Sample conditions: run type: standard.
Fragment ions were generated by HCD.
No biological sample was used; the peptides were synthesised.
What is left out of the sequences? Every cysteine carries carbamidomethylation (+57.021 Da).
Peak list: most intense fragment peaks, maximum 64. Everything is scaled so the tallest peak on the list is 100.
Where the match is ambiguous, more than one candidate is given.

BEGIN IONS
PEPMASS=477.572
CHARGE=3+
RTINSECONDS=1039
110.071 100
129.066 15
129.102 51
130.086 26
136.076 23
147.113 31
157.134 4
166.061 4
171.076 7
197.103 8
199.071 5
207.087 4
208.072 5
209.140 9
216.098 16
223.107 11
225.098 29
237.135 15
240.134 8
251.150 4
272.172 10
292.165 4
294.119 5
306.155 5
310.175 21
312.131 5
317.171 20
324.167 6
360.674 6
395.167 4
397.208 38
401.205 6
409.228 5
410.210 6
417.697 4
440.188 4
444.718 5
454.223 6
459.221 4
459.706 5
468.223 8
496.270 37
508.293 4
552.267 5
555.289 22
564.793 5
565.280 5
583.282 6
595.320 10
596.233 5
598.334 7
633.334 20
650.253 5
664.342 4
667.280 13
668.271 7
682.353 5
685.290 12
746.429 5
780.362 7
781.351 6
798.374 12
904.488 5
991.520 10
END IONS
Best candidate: TNSHSSALHVSYK
Reliability: secure
PTMs: none; Molecular formula: C61H95N19O21; Monoisotopic mass: 1429.6950 Da; Backbone bonds with an ion: 11 of 12; Stretches of unproven order: T1-N2
Annotated peaks: 110.071: immonium H, 129.102: y1-18, 130.086: y1-17, 136.076: immonium Y, 147.113: y1, 197.103: SH-28 internal, 199.071: b2-17, 207.087: SH-18 internal, 209.140: HV-28 internal, 216.098: b2, 225.098: SH internal, 237.135: HV internal, 251.150: LH internal, 292.165: y2-18, 294.119: SHS-18 internal, 306.155: HVS-18 internal, 310.175: y2, 312.131: SHS internal, 317.171: y5^2+, 324.167: HVS internal, 397.208: y3, 409.228: y7^2+, 440.188: b4, 459.706: b9-17^2+, 468.223: b9^2+, 552.267: b11-18^2+, 564.793: y10^2+, 633.334: y5, 667.280: b7-18, 685.290: b7, 780.362: b8-18, 781.351: b8-17, 798.374: b8, 904.488: y8, 991.520: y9